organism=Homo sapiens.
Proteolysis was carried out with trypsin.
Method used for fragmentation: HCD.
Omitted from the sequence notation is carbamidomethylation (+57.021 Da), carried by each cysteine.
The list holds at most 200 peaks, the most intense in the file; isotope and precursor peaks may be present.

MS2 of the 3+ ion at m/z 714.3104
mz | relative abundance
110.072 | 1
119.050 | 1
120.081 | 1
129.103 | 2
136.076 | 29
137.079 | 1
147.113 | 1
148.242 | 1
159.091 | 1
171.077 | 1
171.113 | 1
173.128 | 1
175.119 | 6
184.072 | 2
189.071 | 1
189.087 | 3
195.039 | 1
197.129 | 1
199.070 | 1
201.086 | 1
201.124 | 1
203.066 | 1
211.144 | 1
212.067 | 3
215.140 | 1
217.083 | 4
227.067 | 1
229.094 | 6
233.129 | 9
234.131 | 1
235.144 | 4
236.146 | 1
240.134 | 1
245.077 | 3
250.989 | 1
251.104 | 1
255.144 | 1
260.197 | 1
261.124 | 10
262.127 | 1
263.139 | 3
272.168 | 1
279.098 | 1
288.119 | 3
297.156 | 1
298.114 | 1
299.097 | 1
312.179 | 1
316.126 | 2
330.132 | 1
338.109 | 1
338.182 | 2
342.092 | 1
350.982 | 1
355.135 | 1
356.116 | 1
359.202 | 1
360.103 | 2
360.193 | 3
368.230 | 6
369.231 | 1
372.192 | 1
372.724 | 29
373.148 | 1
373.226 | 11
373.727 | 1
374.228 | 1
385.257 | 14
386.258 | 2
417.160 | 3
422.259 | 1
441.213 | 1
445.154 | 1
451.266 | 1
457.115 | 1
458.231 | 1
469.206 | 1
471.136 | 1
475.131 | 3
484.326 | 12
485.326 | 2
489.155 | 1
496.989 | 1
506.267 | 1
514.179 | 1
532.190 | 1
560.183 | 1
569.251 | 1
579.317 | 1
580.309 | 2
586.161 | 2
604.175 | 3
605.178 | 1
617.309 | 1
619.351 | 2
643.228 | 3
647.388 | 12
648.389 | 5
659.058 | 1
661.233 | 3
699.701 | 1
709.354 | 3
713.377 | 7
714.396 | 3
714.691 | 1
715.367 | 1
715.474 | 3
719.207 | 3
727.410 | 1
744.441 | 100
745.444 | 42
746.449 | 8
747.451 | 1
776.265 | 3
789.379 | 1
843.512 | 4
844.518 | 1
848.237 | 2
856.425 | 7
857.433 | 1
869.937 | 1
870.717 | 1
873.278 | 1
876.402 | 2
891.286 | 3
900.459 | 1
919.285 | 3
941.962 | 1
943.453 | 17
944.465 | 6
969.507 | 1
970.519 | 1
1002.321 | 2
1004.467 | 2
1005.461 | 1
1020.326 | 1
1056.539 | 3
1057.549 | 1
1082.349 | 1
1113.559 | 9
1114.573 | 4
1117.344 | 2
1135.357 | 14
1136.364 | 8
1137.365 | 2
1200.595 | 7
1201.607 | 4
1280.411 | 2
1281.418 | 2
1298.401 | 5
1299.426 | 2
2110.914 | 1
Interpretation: SEAEDEDDEDYVPYVPLR
Assignment confidence: near certain
Chemical formula: C92H133N21O38 | Intensity explained: 71% | Organism: Homo sapiens | Order not shown by the fragments: S1-E2, P16-L17
What each peak is: Y immonium at 136.076, Y immonium 13C at 137.079, y_1 at 175.119, a_2 at 189.087, int(VP) at 197.129, b_2-H2O at 199.070, int(EA) at 201.086, int(PL) at 211.144, b_2 at 217.083, int(ED-H2O) at 227.067, int(PY-CO) at 233.129, int(PY-CO) 13C at 234.131, int(YV-CO) at 235.144, int(YV-CO) 13C at 236.146, int(ED) at 245.077, int(DY-CO) at 251.104, int(PY) at 261.124, int(PY) 13C at 262.127, int(YV) at 263.139, int(DY) at 279.098, b_3 at 288.119, int(EAE) at 330.132, int(DED-H2O) at 342.092, int(DED) at 360.103, int(YVP) at 360.193, y_3-NH3 at 368.230, y_3-NH3 13C at 369.231, y_6^2+ at 372.724, y_6^2+ 13C at 373.226, y_6^2+ 13C2 at 373.727, y_6^2+ 13C3 at 374.228, y_3 at 385.257, y_3 13C at 386.258, b_4 at 417.160, y_7^2+ at 422.259, int(EAED) at 445.154, int(DEDD) at 475.131, y_4 at 484.326, y_4 13C at 485.326, b_5-H2O at 514.179, b_5 at 532.190, y_10-NH3^2+ at 617.309, b_6-H2O at 643.228, y_5 at 647.388, y_5 13C at 648.389, b_6 at 661.233, y_6-NH3 at 727.410, y_6 at 744.441, y_6 13C at 745.444, y_6 13C2 at 746.449, y_6 13C3 at 747.451, b_7 at 776.265, y_7 at 843.512, y_7 13C at 844.518, b_8-H2O at 873.278, b_8 at 891.286, b_9-H2O at 1002.321, b_9 at 1020.326, b_10-H2O at 1117.344, b_10 at 1135.357, b_10 13C at 1136.364, b_10 13C2 at 1137.365, b_11-H2O at 1280.411, b_11-H2O 13C at 1281.418